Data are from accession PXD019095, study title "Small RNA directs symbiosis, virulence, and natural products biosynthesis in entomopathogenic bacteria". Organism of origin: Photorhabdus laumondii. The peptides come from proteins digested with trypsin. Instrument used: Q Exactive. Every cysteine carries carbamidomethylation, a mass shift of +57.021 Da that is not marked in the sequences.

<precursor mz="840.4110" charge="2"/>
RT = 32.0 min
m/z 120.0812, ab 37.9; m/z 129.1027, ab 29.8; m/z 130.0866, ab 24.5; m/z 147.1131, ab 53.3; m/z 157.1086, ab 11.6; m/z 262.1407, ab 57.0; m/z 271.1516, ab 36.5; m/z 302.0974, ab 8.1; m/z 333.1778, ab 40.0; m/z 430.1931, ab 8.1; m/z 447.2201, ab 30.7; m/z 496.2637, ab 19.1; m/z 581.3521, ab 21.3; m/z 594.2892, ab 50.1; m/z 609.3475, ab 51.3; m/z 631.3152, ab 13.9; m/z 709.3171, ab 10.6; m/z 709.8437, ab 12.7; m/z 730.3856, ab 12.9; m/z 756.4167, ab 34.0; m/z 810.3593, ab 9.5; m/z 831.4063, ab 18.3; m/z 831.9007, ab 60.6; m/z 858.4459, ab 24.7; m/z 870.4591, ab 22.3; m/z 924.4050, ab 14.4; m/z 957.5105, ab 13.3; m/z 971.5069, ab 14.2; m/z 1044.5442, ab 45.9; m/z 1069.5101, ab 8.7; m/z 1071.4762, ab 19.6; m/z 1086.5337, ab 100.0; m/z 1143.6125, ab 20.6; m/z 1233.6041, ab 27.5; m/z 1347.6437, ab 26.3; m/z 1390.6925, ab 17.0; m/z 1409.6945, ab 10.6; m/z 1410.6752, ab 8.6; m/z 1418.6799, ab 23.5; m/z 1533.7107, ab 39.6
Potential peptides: {"RNPQIFNTDFNADK": 0.99}
Modifications: none
Molecular formula: C73H110N22O24
Precursor error: +0.7 ppm
Explained intensity: 84%
Bonds covered: 11 of 13
Taxon: Photorhabdus laumondii
Order not fixed by the main ion series: R1-N2, P3-Q4
Fragment assignments: Imm-F 120.08; y1-H2O 129.10; y1-NH3 130.09; y1 147.11; y2 262.14; b2 271.15; y3 333.18; y4-NH3 430.19; y4 447.22; b4 496.26; a5 581.35; y5 594.29; b5 609.35; y6 709.32; b12^2 709.84; b6 756.42; y7 810.36; precursor-H2O^2 831.41; precursor-NH3^2 831.90; b7 870.46; y8 924.41; b8 971.51; b9-NH3 1069.51; y9 1071.48; b9 1086.53; b10 1233.60; b11 1347.64; a12 1390.69; b12 1418.68; b13 1533.71
Likely interfering peptide: FSDGEVSVQVNENVR/2 at m/z 839.91, with y5 631.32; y6 730.39; y7 858.45; y8 957.51; y9 1044.54; y10 1143.61